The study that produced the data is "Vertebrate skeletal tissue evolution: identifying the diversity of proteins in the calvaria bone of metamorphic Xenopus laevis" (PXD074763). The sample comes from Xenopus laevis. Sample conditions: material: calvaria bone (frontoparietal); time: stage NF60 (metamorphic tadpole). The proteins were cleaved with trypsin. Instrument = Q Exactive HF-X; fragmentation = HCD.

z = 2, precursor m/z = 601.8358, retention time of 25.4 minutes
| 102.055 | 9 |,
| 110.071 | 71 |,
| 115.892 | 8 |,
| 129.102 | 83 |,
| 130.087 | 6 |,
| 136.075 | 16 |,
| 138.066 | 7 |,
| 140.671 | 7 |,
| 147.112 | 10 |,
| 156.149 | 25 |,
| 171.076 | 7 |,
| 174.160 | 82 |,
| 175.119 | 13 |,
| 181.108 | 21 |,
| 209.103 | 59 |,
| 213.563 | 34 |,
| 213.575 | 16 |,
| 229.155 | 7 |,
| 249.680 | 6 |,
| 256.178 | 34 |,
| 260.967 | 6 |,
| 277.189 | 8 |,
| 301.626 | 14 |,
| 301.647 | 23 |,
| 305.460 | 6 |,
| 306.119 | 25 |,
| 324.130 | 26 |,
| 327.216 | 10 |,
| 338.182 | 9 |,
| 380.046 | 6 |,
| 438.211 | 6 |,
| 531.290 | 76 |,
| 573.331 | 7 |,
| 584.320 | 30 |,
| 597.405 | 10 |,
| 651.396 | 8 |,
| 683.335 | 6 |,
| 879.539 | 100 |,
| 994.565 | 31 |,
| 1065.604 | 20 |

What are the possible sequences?
1) HADPNALVRPL - 0.99

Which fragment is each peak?
110.071: imm. H | 181.108: a2 | 209.103: b2 | 229.155: y2 | 306.119: b3-H2O | 324.130: b3 | 597.405: y5 | 651.396: int PNALVR | 879.539: y8 | 994.565: y9 | 1065.604: y10

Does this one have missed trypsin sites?
No site was missed.

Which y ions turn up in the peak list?
y2, y5, y8, y9 and y10.

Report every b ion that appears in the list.
b2 and b3.